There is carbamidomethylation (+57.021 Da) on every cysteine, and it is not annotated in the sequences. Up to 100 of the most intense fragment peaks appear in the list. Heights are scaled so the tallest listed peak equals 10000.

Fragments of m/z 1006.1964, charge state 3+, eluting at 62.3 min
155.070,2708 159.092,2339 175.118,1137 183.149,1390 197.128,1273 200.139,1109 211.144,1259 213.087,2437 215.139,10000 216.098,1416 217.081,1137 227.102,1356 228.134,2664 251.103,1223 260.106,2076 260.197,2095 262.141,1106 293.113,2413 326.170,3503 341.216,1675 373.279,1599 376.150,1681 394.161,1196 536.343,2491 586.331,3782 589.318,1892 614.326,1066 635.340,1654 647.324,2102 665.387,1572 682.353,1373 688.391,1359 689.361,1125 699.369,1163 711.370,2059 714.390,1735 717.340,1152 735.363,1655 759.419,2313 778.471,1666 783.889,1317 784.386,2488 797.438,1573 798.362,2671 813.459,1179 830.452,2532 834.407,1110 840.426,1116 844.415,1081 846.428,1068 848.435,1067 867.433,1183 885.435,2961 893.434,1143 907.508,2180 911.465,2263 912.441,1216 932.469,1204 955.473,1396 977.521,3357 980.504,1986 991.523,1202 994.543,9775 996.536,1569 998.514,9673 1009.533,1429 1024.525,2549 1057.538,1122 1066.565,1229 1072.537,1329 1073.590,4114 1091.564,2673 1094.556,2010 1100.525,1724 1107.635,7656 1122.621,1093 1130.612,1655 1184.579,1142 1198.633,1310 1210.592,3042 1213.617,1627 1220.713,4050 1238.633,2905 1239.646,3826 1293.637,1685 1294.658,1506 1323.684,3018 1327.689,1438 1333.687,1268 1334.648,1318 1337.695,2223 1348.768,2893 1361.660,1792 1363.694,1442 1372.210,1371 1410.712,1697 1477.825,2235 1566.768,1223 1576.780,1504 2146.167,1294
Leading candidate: KYETLSYLPDLSEEQLLSEIEYLLK 99%
Molecular formula: C139H218N28O46
Calculated mass: 3015.5580 Da
Backbone bonds with an ion: 17 of 24
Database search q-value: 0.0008
Labelled peaks: 260.197 = y2, 326.170 = internal-LPD, 373.279 = y3, 376.150 = internal-YET-H2O, 394.161 = internal-YET, 536.343 = y4, 635.340 = b5, 665.387 = y5, 778.471 = y6, 885.435 = b7, 907.508 = y7, 955.473 = b16²⁺, 977.521 = y8-NH3, 980.504 = b8-H2O, 994.543 = y8, 998.514 = b8, 1066.565 = y18²⁺, 1107.635 = y9, 1210.592 = b10, 1220.713 = y10, 1239.646 = y21-NH3²⁺, 1323.684 = b11, 1348.768 = y11, 1410.712 = b12, 1477.825 = y12

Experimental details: This one is from Nicotiana benthamiana. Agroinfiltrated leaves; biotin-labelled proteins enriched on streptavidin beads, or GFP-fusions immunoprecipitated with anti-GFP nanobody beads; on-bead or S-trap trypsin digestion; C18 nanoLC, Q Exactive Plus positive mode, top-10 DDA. Conditions of this sample: material: leaf; treatment: vehicle (DMSO). Peptides were generated by digestion with trypsin. The experiment used HCD for fragmentation.